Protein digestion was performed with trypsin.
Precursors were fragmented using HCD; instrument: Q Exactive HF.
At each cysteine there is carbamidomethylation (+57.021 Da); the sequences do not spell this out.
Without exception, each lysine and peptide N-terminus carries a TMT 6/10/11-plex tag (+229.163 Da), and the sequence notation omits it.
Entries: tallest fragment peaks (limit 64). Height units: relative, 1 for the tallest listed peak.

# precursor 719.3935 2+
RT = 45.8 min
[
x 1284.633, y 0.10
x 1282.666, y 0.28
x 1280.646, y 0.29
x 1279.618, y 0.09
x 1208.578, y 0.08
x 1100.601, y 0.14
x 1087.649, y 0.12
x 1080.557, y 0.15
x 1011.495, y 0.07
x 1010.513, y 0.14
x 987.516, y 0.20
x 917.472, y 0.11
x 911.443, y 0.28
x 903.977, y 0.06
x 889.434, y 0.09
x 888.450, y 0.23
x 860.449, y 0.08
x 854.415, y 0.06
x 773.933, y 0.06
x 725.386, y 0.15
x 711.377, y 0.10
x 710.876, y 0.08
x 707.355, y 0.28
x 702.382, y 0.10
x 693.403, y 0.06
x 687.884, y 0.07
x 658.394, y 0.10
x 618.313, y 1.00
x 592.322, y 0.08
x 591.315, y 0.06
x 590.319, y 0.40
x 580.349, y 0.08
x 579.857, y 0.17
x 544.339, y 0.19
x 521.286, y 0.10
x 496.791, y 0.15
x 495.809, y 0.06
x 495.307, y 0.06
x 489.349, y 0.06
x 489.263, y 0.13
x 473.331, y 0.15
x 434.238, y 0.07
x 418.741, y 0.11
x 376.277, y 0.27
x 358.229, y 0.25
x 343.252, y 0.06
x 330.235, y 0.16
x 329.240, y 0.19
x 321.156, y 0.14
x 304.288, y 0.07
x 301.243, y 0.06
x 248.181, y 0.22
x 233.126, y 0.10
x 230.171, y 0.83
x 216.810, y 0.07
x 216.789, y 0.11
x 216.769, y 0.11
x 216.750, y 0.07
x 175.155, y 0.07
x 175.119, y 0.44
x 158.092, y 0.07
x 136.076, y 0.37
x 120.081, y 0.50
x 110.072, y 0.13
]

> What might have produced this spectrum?
QYFGYVLYR
Confidence: confident, 99%

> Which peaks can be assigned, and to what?
175.119 → y_1
1080.557 → y_8
358.229 → b_1
521.286 → b_2
725.386 → b_4
888.450 → b_5
987.516 → b_6
1100.601 → b_7
158.092 → y_1-NH3
321.156 → y_2-NH3
434.238 → y_3-NH3
330.235 → a_1
860.449 → a_5
710.876 → precursor-NH3^2
120.081 → F immonium
136.076 → Y immonium
230.171 → cleaved tag
711.377 → precursor-NH3^2 13C